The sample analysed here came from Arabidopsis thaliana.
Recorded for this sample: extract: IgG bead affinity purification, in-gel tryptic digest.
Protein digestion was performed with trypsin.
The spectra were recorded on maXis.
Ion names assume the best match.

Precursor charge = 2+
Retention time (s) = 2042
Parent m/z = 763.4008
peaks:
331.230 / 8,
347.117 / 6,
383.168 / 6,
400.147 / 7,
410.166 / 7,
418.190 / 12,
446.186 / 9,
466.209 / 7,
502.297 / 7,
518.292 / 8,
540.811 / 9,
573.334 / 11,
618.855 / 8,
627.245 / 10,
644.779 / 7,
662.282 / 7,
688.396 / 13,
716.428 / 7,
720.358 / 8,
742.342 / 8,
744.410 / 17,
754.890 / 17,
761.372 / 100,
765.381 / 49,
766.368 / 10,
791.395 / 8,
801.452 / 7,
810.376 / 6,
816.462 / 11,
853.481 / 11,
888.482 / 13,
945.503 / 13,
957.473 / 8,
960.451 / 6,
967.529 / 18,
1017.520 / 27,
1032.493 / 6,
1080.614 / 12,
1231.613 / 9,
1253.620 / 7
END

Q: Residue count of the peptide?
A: It contains 15 residues.

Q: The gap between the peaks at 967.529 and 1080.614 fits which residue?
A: gap=113.085; residue=leucine or isoleucine (L/I); residue mass=113.084

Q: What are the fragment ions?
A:
331.230,y3 +LAK
716.428,y7
853.481,y8 +H
967.529,y9 +N
1080.614,y10 +L
540.811,y10²⁺
618.855,y12²⁺ +GV
347.117,b4
446.186,b5 +V
810.376,b8 +LNH
418.190,a5
754.890,prec-NH3²⁺

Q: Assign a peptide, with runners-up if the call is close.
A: SSDGVLNHANSLLAK
Certainty: 99%
Lower-ranked matches: -

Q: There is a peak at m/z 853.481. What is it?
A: At m/z 853.481: y8, corresponding to the last 8 residues (HANSLLAK), charge 1+.